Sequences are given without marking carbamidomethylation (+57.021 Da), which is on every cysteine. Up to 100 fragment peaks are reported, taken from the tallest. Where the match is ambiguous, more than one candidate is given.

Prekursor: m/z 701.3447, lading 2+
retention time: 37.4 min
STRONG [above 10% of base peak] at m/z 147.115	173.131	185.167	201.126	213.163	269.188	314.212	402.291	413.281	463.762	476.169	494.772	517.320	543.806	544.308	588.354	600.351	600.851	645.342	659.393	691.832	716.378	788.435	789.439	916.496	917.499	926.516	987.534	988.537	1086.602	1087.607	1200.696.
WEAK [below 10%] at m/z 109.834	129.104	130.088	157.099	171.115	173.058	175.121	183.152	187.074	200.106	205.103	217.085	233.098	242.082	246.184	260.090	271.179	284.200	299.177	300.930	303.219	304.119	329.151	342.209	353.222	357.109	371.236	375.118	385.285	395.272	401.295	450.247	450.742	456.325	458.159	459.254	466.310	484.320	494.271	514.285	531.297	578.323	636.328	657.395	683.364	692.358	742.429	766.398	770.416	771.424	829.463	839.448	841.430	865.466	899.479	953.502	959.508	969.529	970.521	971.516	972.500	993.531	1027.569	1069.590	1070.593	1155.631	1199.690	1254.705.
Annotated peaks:
- 175.12: y1 +R
- 531.30: y4 +ENI
- 645.34: y5 +N
- 716.38: y6 +A
- 829.46: y7 +L
- 926.52: y8 +P
- 463.76: y8 2+
- 1027.57: y9 +T
- 514.29: y9 2+
- 173.06: b2 +N(+0.98)G
- 260.09: b3 +S
- 375.12: b4 +D
- 476.17: b5 +T
- 271.18: y2-NH3
- 242.08: b3-H2O
- 357.11: b4-H2O
- 458.16: b5-H2O
Rank 1: N(+0.98)GSDTPLANENIR, 90%
Precursor mass error: +15.4 ppm; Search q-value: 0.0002; Residues the ladder does not order: N1-G2, E10-I12

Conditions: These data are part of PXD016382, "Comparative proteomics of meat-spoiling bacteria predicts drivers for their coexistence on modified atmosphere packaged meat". The sample: material: bacterial cells; medium: meat simulation medium; time: exponential growth phase. The proteins had been digested by trypsin. Fragment spectra were generated by HCD and measured on Q Exactive HF-X.